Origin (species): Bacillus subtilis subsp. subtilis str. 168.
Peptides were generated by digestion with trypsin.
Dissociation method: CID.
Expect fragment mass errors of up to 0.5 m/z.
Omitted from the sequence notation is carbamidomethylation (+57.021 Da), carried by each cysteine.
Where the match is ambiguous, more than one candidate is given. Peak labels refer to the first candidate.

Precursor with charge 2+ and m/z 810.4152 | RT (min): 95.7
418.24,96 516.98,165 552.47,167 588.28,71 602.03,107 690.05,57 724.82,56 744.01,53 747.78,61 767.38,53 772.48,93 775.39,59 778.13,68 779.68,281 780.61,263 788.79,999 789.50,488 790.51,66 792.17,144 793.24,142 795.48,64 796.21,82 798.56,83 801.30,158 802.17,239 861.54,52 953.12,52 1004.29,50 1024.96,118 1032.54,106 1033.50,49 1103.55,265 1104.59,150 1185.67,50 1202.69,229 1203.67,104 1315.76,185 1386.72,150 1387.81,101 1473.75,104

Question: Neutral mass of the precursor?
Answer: Take the m/z, subtract 1.00728, multiply what remains by 2, and you get 1618.816 Da.

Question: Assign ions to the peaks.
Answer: 418.24 is y4; 588.28 is y6 +AV; 724.82 is y13²⁺; 772.48 is b6; 1032.54 is b8 +ME; 516.98 is b8²⁺; 1103.55 is b9 +A; 552.47 is b9²⁺; 1202.69 is b10 +V; 602.03 is b10²⁺; 1315.76 is b11 +L; 1386.72 is b12 +A; 1473.75 is b13 +S; 1185.67 is b10-NH3; 801.30 is parent-H2O²⁺; 1033.50 is b8 M+1; 1104.59 is b9 M+1; 1203.67 is b10 M+1; 1387.81 is b12 M+1

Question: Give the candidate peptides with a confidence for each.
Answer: {"[Carbamyl]-QAPRFEMEAVLASK": "85%"}

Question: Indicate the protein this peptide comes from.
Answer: Putative peroxiredoxin YkuU (ykuU, O34564), residues 9 to 22.

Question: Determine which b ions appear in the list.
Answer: b6, b8, b9, b10, b11, b12 and b13.

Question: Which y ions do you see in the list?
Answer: y4, y6 and y13.